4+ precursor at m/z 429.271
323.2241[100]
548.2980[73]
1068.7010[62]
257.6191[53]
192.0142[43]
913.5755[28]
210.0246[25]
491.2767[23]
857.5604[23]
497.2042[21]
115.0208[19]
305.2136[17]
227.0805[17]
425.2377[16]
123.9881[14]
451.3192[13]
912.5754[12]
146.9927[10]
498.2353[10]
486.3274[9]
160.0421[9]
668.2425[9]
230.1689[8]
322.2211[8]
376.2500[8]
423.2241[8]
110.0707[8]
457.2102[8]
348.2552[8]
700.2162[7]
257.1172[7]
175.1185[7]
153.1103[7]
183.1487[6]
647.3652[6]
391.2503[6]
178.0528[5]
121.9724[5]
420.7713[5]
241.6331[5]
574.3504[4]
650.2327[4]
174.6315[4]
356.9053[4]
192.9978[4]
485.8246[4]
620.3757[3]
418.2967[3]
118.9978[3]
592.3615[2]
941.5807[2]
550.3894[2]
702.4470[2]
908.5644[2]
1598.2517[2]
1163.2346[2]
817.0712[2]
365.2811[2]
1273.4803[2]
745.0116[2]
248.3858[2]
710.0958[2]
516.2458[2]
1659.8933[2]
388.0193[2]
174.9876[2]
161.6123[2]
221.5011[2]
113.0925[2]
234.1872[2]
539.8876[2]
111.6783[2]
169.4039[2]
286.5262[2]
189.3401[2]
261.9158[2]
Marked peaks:
y_1 +R	175.12
y_4 +HLK(+304.21)	857.56
y_4^3+	286.53
y_5^2+ +I	485.82
b_1 +(+304.21)-A	376.25
b_2 +D	491.28
b_3 +G	548.30
b_4 +V	647.37
y_4-NH3^2+	420.77
a_1	348.26
immonium H	110.07
cleaved tag	305.21
Leading candidate: (+304.21)-ADGVPIHLK(+304.21)R
Conf.: confident
Chemical formula: C65[13C]14H134N18[15N]4O19
Calculated monoisotopic mass: 1713.0547 Da
Share of listed intensity explained: 22%
Residues whose order the peaks leave open: H7-K9

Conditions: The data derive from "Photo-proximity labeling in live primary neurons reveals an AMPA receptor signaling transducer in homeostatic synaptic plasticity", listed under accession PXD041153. The sample was obtained from Rattus norvegicus. Recorded for this sample: material: primary neurons. Proteins were subjected to digestion with trypsin. Tandem mass spectra were obtained on Orbitrap Exploris 480. Fragment peaks have been charge-reduced to 1+ wherever their charge could be determined.